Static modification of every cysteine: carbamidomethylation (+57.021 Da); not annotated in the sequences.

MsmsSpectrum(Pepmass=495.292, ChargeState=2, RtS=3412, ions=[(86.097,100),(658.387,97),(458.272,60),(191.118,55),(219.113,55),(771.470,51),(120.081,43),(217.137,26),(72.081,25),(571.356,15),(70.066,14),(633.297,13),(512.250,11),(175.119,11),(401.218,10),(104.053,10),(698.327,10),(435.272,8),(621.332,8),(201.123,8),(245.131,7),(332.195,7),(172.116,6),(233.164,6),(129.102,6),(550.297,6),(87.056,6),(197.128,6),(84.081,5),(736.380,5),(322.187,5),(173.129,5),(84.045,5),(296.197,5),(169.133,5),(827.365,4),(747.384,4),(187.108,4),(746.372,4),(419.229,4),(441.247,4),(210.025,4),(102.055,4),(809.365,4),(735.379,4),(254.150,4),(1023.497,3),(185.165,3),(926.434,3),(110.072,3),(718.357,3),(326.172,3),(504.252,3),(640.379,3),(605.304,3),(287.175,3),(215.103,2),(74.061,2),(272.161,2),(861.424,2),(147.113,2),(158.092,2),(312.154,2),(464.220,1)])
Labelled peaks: 70.07 immonium P, 72.08 immonium V, 86.10 immonium L/I, 120.08 immonium F, 158.09 y1-NH3, 173.13 internal IS-CO, 175.12 y1, 187.11 internal SV, 191.12 a2, 201.12 internal IS, 219.11 b2, 332.20 b3, 401.22 b4-H2O, 419.23 b4, 441.25 y4-NH3, 458.27 y4, 571.36 y5, 640.38 y6-H2O, 658.39 y6, 771.47 y7
Assignment: AFISLPSVR
Conf.: almost certain, 99%
Next best: none found
Formula: C46H76N12O12
Calculated monoisotopic mass: 988.5706 Da
Matched intensity: 71%
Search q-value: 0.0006
Species: Homo sapiens
Order not shown by the fragments: A1-F2, P6-V8
Looks chimeric with: ARFEELNADLFR, charge 3, m/z 494.26; its peaks: 322.19 y2, 435.27 y3, 504.25 b4, 550.30 y4, 621.33 y5, 633.30 b5, 735.38 y6

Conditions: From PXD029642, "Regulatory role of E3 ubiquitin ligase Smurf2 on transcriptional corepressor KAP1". Sample: Homo sapiens. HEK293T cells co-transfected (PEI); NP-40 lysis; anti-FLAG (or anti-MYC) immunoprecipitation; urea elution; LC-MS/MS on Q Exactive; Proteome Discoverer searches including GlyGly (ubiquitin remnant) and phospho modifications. The sample: strain: HEK293T; material: cells; genotype: FLAG-KAP1 overexpression. Proteolytic enzyme: trypsin. The fragmentation method was HCD, and the measurements were made on Q Exactive.